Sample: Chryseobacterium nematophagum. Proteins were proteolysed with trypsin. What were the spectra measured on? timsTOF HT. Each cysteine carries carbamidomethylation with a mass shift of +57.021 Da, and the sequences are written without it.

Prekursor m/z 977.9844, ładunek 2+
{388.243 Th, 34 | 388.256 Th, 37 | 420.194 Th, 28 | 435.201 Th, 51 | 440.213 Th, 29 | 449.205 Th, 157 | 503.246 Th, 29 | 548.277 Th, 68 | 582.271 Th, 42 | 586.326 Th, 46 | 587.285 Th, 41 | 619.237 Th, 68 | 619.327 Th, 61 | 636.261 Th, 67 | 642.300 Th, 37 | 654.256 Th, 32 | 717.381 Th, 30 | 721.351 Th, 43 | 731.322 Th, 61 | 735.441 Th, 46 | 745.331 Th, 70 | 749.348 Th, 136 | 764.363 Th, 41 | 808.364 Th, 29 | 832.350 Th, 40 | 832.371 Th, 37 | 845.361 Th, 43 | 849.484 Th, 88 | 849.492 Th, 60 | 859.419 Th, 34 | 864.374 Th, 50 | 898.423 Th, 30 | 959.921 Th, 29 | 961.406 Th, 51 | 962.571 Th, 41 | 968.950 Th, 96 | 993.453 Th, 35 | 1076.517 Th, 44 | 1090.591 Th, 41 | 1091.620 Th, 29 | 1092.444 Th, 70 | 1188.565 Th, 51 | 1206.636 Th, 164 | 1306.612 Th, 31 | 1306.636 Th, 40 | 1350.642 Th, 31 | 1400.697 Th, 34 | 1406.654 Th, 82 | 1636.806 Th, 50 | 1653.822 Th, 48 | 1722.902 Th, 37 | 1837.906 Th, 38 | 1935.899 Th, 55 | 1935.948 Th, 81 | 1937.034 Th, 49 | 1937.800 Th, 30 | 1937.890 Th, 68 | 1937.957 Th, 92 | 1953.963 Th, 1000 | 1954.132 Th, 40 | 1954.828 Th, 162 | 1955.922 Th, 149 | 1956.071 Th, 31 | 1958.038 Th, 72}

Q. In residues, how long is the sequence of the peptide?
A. The peptide is 18 residues long.

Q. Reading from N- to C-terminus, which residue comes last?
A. Lysine, written K.

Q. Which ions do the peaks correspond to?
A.
| m/z | ion |
|---|---|
| 388.26 | y4+ |
| 619.24 | b6-NH3+ |
| 636.26 | b6+ |
| 717.38 | y13++ |
| 721.35 | a7+ |
| 735.44 | y7+ |
| 749.35 | b7+ |
| 849.48 | y8+ |
| 864.37 | b8+ |
| 962.57 | y9+ |
| 1091.62 | y10+ |
| 1206.64 | y11+ |
| 1636.81 | y15-NH3+ |
| 1837.91 | y17-H2O+ |

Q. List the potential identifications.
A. VDSYGNIDELNSFIGIAK
Chance of being right: 90%